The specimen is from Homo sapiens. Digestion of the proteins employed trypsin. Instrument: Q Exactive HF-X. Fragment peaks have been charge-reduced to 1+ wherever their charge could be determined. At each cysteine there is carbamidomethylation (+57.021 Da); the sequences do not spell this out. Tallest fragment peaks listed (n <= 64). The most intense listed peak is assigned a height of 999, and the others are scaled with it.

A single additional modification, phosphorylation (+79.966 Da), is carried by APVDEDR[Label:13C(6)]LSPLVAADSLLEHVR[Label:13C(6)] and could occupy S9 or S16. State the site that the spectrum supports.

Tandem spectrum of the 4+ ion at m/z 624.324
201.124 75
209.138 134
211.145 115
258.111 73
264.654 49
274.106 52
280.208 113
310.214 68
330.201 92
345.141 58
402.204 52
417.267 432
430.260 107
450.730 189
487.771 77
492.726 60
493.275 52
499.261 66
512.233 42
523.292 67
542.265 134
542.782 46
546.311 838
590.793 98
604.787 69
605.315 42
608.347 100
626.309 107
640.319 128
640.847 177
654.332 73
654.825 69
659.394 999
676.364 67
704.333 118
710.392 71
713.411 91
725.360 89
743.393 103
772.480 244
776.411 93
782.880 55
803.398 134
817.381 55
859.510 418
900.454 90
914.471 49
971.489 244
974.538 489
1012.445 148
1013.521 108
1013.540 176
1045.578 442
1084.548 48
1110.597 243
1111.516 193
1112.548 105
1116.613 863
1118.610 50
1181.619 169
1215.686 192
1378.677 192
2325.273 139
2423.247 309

S9 is the site: APVDEDR[Label:13C(6)]LS[Phospho]PLVAADSLLEHVR[Label:13C(6)]. Modification at S9 explains y8 at 974.538, y9 at 1045.578 and y10 at 1116.613; modification at S16 does not.

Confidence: secure, 99%
Peak labels: SL internal = 201.124 | y3++ = 209.138 | PL internal = 211.145 | AAD internal = 258.111 | y4-H2O++ = 264.654 | ADS internal = 274.106 | y2 = 280.208 | PLV internal = 310.214 | y5++ = 330.201 | AADS internal = 345.141 | y3 = 417.267 | y7++ = 430.260 | y8++ = 487.771 | LLEH internal = 493.275 | b5 = 512.233 | y9++ = 523.292 | y4 = 546.311 | y11++ = 608.347 | b12-H3PO4++ = 640.847 | y5 = 659.394 | y13++ = 713.411 | b13++ = 725.360 | y6 = 772.480 | y7 = 859.510 | b9-H3PO4 = 971.489 | y8 = 974.538 | y9 = 1045.578 | y10 = 1116.613 | b11-H3PO4 = 1181.619 | y11 = 1215.686 | b12 = 1378.677 | y21-H3PO4 = 2325.273 | y21 = 2423.247